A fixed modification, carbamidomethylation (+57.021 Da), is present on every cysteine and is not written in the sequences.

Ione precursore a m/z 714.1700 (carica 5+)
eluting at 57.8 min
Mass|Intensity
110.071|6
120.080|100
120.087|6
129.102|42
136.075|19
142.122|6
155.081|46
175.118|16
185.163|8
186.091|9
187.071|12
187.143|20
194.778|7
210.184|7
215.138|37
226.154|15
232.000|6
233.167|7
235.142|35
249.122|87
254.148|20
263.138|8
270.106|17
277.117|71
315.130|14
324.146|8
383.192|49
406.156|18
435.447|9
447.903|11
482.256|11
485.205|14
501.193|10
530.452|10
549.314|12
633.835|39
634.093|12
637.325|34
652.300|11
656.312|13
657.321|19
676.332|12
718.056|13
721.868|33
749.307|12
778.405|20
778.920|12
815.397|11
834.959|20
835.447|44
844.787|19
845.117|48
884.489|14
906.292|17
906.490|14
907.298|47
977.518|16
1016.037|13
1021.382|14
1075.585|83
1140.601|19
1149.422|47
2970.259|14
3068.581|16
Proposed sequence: ITFTGEADQAPGVEPGDIVLLLQEKEHEVFQR at M+1, fairly high, 90%
Modifications: none; Chemical formula: C159H249N41O52; Matched intensity: 37%; Bond coverage: 9 of 31; Protein: DnaJ homolog subfamily A member 2 (DNAJA2, O60884); Position in protein: 231-262
Peak annotations: [(110.071, "imm. H"), (120.080, "imm. F"), (175.118, "y1"), (187.143, "a2"), (215.138, "b2"), (254.148, "int. PGV"), (270.106, "int. PGD"), (315.130, "int. ADQ"), (383.192, "int. PGVE"), (482.256, "int. PGDIV"), (549.314, "y4"), (721.868, "y11^2"), (778.405, "y12^2"), (834.959, "y13^2"), (844.787, "y22^3"), (845.117, "y22^3 isotope"), (884.489, "y14^2"), (1075.585, "y18^2")]

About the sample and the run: The sample is from Homo sapiens. The enzyme used for digestion was trypsin. The spectra were recorded with HCD fragmentation.